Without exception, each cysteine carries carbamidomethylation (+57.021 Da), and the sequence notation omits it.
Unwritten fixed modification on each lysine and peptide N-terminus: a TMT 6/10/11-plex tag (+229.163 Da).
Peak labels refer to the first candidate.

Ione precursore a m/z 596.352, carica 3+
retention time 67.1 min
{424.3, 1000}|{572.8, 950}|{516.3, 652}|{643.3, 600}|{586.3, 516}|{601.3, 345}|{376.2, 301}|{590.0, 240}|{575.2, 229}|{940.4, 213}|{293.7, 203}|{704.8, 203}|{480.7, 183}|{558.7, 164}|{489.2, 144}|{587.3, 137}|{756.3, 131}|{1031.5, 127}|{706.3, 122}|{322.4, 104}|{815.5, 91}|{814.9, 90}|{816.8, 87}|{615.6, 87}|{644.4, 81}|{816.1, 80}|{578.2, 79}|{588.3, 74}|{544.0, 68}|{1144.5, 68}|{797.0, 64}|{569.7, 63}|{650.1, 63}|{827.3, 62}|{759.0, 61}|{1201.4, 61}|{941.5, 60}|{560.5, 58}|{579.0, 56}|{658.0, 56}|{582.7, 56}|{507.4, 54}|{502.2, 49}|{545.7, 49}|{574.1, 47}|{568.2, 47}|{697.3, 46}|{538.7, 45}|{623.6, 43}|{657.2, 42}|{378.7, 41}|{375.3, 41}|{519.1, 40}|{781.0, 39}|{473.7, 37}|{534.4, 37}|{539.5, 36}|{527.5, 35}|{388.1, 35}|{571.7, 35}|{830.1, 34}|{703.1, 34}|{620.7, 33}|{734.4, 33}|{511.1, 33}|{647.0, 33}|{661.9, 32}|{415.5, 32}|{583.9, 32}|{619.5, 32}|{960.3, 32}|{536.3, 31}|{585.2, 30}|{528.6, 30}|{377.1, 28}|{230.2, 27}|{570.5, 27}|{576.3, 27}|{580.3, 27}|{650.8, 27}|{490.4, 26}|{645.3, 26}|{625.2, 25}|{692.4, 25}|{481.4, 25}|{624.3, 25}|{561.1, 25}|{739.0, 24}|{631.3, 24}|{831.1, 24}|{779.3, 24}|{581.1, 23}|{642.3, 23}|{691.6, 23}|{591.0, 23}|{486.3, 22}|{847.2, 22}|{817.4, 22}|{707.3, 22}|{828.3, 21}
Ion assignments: 376.2 y1 +K; 489.2 y2 +L; 586.3 y3 +P; 293.7 y3++; 643.3 y4 +G; 322.4 y4++; 756.3 y5 +L; 378.7 y5++; 940.4 y7 +IA; 847.2 b4; 424.3 b4++; 960.3 b5 +I; 480.7 b5++; 1031.5 b6 +A; 516.3 b6++; 1144.5 b7 +L; 572.8 b7++; 601.3 b8++ +G; 706.3 b10++ +PL; 377.1 y1 13C; 490.4 y2 13C; 587.3 y3 13C; 644.4 y4 13C; 941.5 y7 13C
ID: RCWDIALGPLK, probability 99%
Molecular formula: C76[13C]8H137N19[15N]2O19S
Theoretical neutral mass: 1786.0329 Da
Matched intensity: 61%
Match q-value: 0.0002
Source protein: ER membrane protein complex subunit 4 (Emc4, Q9CZX9)
Location: 68-78
Protein's organism: Mus musculus
Stretches of unproven order: R1-D4

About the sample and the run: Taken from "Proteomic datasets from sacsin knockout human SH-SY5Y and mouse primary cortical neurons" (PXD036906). The origin of the sample is Mus musculus. Proteins were digested with trypsin. The fragmentation method was CID. Fragment masses are of low resolution, good to about 0.5 m/z.